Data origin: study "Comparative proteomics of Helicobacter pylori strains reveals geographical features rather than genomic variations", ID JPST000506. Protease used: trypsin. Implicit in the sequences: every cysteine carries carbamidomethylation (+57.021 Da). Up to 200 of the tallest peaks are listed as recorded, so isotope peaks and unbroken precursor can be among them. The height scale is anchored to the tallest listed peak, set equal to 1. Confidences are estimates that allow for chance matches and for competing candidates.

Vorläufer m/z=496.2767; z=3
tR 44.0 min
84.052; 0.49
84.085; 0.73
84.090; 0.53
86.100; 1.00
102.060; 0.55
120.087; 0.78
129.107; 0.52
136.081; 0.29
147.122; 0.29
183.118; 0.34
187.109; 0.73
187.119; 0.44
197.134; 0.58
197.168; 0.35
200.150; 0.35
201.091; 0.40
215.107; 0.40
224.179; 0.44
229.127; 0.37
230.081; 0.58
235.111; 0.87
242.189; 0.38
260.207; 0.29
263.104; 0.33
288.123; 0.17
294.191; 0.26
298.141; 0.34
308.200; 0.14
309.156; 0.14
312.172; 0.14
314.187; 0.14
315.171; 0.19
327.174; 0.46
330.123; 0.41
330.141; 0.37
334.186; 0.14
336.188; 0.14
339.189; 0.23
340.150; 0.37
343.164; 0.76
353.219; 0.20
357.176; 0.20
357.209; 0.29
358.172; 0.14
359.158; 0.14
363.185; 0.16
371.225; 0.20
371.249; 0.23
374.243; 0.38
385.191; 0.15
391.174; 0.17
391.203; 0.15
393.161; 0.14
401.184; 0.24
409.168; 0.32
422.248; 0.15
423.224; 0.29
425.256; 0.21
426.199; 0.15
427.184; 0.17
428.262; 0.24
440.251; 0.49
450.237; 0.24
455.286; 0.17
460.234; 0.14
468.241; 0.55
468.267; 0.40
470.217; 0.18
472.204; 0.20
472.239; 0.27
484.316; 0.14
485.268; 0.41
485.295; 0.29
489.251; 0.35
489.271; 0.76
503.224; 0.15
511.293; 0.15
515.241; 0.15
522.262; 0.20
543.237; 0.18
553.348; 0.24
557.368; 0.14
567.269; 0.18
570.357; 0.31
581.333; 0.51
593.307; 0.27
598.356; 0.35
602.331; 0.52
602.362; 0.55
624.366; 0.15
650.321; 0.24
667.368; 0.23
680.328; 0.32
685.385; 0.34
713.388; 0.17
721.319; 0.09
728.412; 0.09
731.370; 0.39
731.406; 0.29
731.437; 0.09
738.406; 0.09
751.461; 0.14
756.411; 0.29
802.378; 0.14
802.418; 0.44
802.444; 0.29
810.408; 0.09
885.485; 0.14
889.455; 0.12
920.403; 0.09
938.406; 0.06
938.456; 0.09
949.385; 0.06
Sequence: KLENLSAEIDNIK
Confidence in the match: confident
Chemical formula: C64H111N17O23
Monoisotopic mass: 1485.8039 Da
Error: +3.0 ppm
Share of listed intensity explained: 31%
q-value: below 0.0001
Observed mass: 1485.808 Da
Order taken from the database: K1-L2, I12-K13
Ions assigned: {"260.207": "y2", "374.243": "y3", "489.271": "y4", "602.362": "y5", "731.406": "y6", "802.418": "y7", "889.455": "y8", "242.189": "b2", "371.225": "b3", "485.268": "b4", "598.356": "b5", "685.385": "b6", "756.411": "b7", "885.485": "b8", "357.209": "y3-NH3", "472.239": "y4-NH3", "713.388": "y6-H2O", "224.179": "b2-H2O", "353.219": "b3-H2O", "468.241": "b4-NH3", "581.333": "b5-NH3", "667.368": "b6-H2O", "334.186": "b6-H2O++", "738.406": "b7-H2O", "570.357": "a5", "288.123": "int(SAE)", "315.171": "int(NLS)", "343.164": "int(IDN)", "357.176": "int(LEN)", "472.204": "int(EIDN)", "84.085": "imm(K-NH3)"}